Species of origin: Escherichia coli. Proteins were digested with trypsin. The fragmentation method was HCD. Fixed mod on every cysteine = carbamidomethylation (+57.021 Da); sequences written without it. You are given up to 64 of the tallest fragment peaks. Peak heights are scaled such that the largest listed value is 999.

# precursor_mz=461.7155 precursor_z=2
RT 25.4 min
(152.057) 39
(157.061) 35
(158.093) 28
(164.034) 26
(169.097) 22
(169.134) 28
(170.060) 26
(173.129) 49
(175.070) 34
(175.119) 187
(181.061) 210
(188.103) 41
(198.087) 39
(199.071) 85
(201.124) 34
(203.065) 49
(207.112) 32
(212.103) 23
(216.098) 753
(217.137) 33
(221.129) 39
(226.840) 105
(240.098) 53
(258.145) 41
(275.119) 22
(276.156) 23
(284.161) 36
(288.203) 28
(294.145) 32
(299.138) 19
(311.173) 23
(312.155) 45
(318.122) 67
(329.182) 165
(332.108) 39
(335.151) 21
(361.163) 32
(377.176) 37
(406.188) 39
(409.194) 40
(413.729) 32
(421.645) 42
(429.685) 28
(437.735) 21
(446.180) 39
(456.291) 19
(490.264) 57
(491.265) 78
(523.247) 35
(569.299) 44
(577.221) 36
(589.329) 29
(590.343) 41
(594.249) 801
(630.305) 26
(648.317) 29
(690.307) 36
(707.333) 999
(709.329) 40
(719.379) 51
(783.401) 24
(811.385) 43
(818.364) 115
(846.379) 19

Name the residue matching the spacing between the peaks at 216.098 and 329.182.
Gap: 113.084 | Match: leucine or isoleucine (L/I) | Residue mass: 113.084

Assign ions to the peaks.
y1 (175.12), y2 (335.15), y3 (406.19), y5 (594.25), y6 (707.33), b2 (216.10), b3 (329.18), y1-NH3 (158.09), y2-NH3 (318.12), y4-NH3 (446.18), y5-NH3 (577.22), y6-NH3 (690.31), y7-NH3 (818.36), b2-H2O (198.09), b2-NH3 (199.07), b3-H2O (311.17), b3-NH3 (312.16), a2 (188.10)

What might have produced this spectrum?
SQLMGACR
ID confidence: 99%
Likely also present: SDEVLSDR/2 at m/z 460.72, with b2 (203.07), b3 (332.11), y3 (377.18), y4 (490.26), y5 (589.33)